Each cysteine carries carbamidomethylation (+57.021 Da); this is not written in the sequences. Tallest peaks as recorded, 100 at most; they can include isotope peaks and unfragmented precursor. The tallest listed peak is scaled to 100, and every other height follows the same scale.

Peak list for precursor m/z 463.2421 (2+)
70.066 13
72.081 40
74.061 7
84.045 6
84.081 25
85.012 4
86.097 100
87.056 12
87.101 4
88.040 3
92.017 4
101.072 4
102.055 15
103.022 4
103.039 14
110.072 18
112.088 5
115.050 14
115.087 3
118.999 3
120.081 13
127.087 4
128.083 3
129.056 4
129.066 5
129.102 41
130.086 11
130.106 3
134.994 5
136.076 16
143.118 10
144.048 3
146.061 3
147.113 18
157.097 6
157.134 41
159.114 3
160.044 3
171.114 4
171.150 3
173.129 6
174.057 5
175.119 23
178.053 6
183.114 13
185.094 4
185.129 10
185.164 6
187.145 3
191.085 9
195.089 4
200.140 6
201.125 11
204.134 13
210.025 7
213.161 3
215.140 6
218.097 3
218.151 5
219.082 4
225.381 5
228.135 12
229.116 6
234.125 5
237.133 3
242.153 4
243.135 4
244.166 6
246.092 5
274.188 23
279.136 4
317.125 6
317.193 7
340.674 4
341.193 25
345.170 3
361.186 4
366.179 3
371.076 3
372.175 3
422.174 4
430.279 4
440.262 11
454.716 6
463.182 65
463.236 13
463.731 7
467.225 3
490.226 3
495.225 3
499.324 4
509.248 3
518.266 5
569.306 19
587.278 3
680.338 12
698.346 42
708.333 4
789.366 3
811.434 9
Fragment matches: 147.113 (y1 +K) | 204.134 (y2 +G) | 341.193 (y3 +H) | 440.262 (y4 +V) | 569.306 (y5 +E) | 698.346 (y6 +E) | 811.434 (y7 +I) | 115.050 (b1 +(carb)-A) | 228.135 (b2 +I) | 129.102 (y1-18) | 130.086 (y1-17) | 680.338 (y6-18) | 340.674 (y6-18^2) | 87.056 (a1) | 200.140 (a2) | 366.179 (internal EVH) | 372.175 (internal IEE) | 72.081 (immonium V) | 84.045 (immonium E-18) | 84.081 (immonium K-17) | 86.097 (immonium L/I) | 102.055 (immonium E) | 110.072 (immonium H) | 87.101 (immonium L/I M+1) | 130.106 (y1-18 M+1)
Ranking:
* (carb)-AIEEVHGK [high, 85%]
* something unlisted [very low, 15%]
Formula: C39H64N12O14; Error: +3.4 ppm; Backbone bonds with an ion: 7 of 7; Organism: Saccharomyces cerevisiae; Observed mass: 924.470 Da; Residues whose order the peaks leave open: none

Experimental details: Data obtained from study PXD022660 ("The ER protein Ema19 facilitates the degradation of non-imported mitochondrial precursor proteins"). Species listed for the study: Chlamydomonas reinhardtii and Saccharomyces cerevisiae. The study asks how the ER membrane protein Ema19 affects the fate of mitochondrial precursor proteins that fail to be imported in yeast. Sample details: material: cell lysate; medium: full medium with 2% glucose; extract: GFP-Trap co-immunoprecipitation, on-bead tryptic digest. Cleavage enzyme: trypsin. Instrument of acquisition: Q Exactive HF. Fragment m/z values are singly charged equivalents where a charge could be assigned, and as recorded otherwise.